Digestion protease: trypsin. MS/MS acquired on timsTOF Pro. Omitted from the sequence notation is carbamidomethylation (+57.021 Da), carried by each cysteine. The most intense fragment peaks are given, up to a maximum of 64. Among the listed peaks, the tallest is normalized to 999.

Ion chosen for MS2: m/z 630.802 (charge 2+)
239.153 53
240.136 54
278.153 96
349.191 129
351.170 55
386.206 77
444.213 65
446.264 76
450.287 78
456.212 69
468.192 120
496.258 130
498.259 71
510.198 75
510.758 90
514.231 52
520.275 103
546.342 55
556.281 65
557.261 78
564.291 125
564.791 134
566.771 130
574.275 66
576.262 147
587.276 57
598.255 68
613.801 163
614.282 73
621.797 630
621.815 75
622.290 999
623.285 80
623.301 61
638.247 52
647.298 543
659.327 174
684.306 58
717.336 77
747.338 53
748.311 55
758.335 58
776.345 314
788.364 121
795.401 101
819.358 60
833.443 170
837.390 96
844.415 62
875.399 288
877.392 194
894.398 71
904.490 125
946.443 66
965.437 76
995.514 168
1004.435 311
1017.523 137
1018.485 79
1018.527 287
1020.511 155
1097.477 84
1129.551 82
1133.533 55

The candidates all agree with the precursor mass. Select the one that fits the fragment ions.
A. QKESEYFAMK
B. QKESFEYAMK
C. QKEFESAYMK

Result: A, QKESEYFAMK.

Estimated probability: 99%
Peaks accounted for: 239.153 is b2-H2O, 240.136 is b2-NH3, 278.153 is y2, 349.191 is y3, 386.206 is b3, 456.212 is b4-NH3, 496.258 is y4, 566.771 is y9^2, 621.797 is precursor-H2O^2, 622.290 is precursor-NH3^2, 659.327 is y5, 747.338 is b6-H2O, 748.311 is b6-NH3, 788.364 is y6, 875.399 is y7, 894.398 is b7-H2O, 965.437 is b8-H2O, 1004.435 is y8